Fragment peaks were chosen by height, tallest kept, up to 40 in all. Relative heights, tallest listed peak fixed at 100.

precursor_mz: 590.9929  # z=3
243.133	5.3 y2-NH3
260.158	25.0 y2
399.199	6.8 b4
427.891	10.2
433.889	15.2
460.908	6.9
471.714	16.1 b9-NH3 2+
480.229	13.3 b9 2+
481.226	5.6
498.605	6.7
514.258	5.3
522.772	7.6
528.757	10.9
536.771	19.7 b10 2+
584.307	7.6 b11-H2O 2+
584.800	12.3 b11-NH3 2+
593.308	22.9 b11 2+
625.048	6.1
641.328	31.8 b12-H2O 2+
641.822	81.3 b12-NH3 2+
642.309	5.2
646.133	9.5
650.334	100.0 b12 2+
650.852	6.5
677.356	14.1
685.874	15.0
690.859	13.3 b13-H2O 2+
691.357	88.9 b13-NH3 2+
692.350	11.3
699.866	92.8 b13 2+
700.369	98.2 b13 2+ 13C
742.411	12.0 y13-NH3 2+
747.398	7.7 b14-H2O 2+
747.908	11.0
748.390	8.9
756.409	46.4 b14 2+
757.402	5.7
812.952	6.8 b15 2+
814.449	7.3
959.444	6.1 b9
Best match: QAAQQGHTHIINVLLQ [0.99]
Modifications: none
Explained intensity: 81%
Cleavages seen: 8 of 15
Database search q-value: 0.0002
Precursor neutral mass: 1769.957 Da
Order not fixed by the main ion series: Q1-Q4, Q5-H9

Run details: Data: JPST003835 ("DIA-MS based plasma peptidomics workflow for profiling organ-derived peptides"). Taxon: Mus musculus. Conditions of this sample: material: cerebellum; extract: endogenous peptide extract. Take into account that no protease digestion was applied to these peptides. What were the spectra measured on? timsTOF HT.